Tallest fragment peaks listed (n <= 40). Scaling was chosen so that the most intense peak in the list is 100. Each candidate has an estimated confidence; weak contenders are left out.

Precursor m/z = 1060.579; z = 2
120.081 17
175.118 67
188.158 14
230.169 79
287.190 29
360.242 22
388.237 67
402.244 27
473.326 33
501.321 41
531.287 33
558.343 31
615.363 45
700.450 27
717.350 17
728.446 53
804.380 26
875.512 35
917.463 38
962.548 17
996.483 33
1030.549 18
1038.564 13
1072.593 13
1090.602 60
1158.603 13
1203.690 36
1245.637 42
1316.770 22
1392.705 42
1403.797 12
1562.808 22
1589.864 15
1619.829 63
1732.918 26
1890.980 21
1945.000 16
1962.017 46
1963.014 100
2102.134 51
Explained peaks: y1+ (175.118); y3+ (402.244); y4+ (531.287); y6+ (717.350); y7+ (804.380); y8+ (917.463); y9+ (1030.549); y10+ (1158.603); y11+ (1245.637); y12+ (1392.705); y14+ (1562.808); y15+ (1619.829); y16+ (1732.918); b1+ (287.190); b2+ (388.237); b3+ (501.321); b4+ (558.343); b5+ (615.363); b6+ (728.446); b7+ (875.512); b8+ (962.548); b9+ (1090.602); b10+ (1203.690); b11+ (1316.770); b12+ (1403.797); b14+ (1589.864); b9-H2O+ (1072.593); a2+ (360.242); a3+ (473.326); a6+ (700.450); Imm-F (120.081); tag ion (230.169)
Best candidate: [TMT6plex]-GTIGGLFSQILSGEEQVR
Assignment confidence: 99%
PTMs: a TMT 6/10/11-plex tag on the N-terminus; Formula: C90[13C]4H155N24[15N]O30; Theoretical neutral mass: 2119.1476 Da; Backbone bonds with an ion: 15 of 17; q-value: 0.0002; Order taken from the database: G13-E14, Q16-V17

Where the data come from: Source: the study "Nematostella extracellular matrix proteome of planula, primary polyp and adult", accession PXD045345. Species sampled: Nematostella vectensis. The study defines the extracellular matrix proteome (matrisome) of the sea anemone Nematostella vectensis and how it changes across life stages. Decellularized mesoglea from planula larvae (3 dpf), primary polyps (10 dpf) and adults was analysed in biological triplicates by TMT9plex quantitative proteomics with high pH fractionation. Recorded for this sample: material: decellularized mesoglea (extracellular matrix). The peptides result from digestion with trypsin. Instrument = Q Exactive.